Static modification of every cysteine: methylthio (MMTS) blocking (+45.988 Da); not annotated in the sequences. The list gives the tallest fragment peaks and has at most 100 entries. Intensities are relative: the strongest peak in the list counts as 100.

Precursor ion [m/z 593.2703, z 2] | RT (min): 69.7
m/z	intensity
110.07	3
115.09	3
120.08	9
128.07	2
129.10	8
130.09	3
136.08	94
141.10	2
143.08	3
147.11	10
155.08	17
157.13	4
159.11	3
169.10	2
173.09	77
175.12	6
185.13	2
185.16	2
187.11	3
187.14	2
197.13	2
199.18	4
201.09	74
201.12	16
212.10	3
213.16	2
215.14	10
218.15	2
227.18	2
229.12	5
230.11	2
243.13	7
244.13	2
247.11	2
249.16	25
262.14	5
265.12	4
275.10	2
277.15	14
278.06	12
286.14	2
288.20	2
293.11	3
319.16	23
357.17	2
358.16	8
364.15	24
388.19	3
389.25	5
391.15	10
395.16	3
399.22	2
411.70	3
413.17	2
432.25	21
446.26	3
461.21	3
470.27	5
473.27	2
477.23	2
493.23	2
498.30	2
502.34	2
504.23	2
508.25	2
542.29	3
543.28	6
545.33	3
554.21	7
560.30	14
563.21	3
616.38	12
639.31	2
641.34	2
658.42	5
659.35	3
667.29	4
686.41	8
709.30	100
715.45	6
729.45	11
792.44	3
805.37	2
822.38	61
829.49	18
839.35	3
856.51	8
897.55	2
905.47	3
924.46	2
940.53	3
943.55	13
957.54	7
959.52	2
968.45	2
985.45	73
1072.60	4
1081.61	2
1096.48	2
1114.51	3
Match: AEYLCQIGDK
How sure: 0.99
Competing matches: -
Mods: only the fixed ones
Chemical formula: C50H80N12O17S2
Calculated mass: 1184.5206 Da
Precursor mass error: +4.6 ppm
Bonds covered: 7 of 9
Protein: 26S proteasome non-ATPase regulatory subunit 6 (Psmd6, Q6PCT9)
Neutral mass: 1184.526 Da
Matched peaks: y1-H2O 129.10, y1-NH3 130.09, imm. Y 136.08, y1 147.11, a2 173.09, b2 201.09, y2-H2O 244.13, internal-YL-CO 249.16, y2 262.14, internal-EY-CO 265.12, internal-EY-H2O 275.10, internal-YL 277.15, internal-CQ 278.06, internal-IGD 286.14, internal-EY 293.11, y3 319.16, b3 364.15, internal-LCQ 391.15, y7^2 411.70, y4 432.25, b4 477.23, y8^2 493.23, internal-LCQI 504.23, y5-H2O 542.29, y5-NH3 543.28, internal-YLCQ 554.21, y6 709.30, y7 822.38, y8 985.45, y9-H2O 1096.48

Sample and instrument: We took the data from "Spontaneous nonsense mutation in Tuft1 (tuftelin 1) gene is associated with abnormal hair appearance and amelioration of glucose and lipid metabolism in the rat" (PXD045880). The sample was prepared from Rattus norvegicus. Experimental condition: strain: BXH6 recombinant inbred; material: liver; genotype: wild type. Peptides were generated by digestion with trypsin. Which instrument and fragmentation? Orbitrap Exploris 480 and HCD.